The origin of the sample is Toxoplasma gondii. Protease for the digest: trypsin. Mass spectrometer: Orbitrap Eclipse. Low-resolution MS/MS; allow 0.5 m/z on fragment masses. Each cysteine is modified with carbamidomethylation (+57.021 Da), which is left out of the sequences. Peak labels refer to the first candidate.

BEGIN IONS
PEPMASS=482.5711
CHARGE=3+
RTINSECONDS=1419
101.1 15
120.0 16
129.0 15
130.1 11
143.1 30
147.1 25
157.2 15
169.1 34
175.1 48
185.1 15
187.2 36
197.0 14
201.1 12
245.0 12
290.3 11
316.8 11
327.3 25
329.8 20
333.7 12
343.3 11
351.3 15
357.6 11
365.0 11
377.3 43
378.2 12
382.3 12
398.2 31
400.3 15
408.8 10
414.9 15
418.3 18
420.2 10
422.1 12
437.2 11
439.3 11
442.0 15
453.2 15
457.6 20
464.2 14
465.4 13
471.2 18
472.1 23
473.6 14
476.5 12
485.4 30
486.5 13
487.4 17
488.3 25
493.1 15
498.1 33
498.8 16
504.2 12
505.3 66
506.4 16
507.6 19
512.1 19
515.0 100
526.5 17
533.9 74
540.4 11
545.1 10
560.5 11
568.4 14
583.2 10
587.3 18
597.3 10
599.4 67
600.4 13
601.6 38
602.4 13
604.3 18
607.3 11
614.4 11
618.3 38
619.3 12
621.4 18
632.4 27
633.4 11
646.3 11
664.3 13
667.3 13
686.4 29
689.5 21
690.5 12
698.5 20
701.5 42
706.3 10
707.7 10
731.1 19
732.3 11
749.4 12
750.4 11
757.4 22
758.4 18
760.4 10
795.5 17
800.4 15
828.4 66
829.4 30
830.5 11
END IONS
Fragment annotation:
175.1	y1 +R
290.3	y2 +D
377.3	y3 +S
505.3	y4 +Q
618.3	y5 +L
689.5	y6 +A
760.4	y7 +A
601.6	y11++
587.3	b5
686.4	b6 +V
757.4	b7 +A
828.4	b8 +A
414.9	b8++
157.2	y1-H2O
378.2	y3 isotope
506.4	y4 isotope
619.3	y5 isotope
690.5	y6 isotope
829.4	b8 isotope
Best hit: DEGREVAALQSDR - very high
Formula: C57H96N20O24; Calculated monoisotopic mass: 1444.6906 Da; Precursor error: +0.6 ppm; Cleavages seen: 9 of 12; Observed mass: 1444.691 Da; Stretches of unproven order: D1-E2, G3-E5